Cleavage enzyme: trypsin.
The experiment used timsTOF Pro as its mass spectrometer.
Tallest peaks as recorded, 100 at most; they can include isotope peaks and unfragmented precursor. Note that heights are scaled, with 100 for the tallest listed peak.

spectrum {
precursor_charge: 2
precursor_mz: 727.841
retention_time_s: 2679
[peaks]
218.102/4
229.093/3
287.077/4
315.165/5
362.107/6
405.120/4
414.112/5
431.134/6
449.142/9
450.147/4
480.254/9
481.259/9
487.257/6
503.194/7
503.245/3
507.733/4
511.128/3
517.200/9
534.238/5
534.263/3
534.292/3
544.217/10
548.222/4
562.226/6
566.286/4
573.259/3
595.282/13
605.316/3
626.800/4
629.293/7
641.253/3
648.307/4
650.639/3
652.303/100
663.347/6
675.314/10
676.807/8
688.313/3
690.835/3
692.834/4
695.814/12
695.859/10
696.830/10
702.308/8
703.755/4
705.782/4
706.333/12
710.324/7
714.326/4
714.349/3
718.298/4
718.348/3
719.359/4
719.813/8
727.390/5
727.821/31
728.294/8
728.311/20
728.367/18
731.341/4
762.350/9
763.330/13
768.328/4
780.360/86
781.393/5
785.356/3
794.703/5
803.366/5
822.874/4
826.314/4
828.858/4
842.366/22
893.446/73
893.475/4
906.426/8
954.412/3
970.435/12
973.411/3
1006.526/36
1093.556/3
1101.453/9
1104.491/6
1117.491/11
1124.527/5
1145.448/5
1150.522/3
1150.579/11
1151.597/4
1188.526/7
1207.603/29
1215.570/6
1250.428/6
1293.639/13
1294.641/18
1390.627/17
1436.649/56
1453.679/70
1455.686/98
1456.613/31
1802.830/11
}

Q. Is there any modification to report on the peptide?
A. Yes. To be listed: carbamidomethylation on C1.

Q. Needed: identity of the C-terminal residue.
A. R = arginine.

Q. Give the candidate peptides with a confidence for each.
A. C(+57.02)SGGSLLQGDGTFR - 99%

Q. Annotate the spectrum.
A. 652.303 y6, 780.360 y7, 893.446 y8, 1006.526 y9, 1207.603 y12, 1294.641 y13, 763.330 y7-NH3, 595.282 y5, 1150.579 y11, 544.217 b6-H2O, 675.314 b7, 449.142 b5, 762.350 y7-H2O, 480.254 y4, 362.107 b4, 431.134 b5-H2O, 562.226 b6, 315.165 int(GGSL), 803.366 b8, 287.077 b3-H2O, 450.147 b5 isotope, 1093.556 y10, 785.356 b8-H2O